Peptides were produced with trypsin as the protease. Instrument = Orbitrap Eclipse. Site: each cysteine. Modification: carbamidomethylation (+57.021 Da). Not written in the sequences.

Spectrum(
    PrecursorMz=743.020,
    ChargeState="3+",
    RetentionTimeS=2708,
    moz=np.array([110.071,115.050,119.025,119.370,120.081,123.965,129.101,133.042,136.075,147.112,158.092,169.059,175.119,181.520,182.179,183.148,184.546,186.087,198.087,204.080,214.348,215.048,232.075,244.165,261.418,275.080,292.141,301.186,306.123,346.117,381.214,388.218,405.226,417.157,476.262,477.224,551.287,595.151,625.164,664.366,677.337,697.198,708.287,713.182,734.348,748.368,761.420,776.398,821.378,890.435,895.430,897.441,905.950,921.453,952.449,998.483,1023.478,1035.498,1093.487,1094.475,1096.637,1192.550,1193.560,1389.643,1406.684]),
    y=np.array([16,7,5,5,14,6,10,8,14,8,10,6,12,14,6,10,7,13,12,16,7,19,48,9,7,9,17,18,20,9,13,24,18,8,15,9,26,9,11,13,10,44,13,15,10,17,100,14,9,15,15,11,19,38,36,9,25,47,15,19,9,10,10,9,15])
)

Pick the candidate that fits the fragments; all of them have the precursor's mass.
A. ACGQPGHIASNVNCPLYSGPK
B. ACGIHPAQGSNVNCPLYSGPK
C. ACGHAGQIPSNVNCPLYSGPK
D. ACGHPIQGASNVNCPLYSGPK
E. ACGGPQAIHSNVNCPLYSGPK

Pick A, ACGQPGHIASNVNCPLYSGPK. Matched ions (b and y): 19 for A, 14 for B, 14 for C, 16 for D and 15 for E.

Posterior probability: 99%
Identified fragments:
- y7, 761.420
- b2, 232.075
- y9, 1035.498
- y8, 921.453
- y5, 551.287
- y4, 388.218
- y17++, 905.950
- PGHI internal, 405.226
- y3, 301.186
- PGH internal, 292.141
- a2, 204.080
- immonium H, 110.071
- b11, 1093.487
- PGHIA internal, 476.262
- y13, 1406.684
- immonium Y, 136.075
- GQ internal, 186.087
- b7, 708.287
- y6, 664.366
- y7++, 381.214
- y17-NH3++, 897.441
- y1-H2O, 129.101
- GQ-CO internal, 158.092
- b12 M+1, 1193.560
- b12, 1192.550
- NC internal, 275.080
- y19++, 998.483
- y13-NH3, 1389.643
- b8, 821.378
- CGQ internal, 346.117
- y2, 244.165
- y1, 147.112
- b4, 417.157
- immonium C(cam), 133.042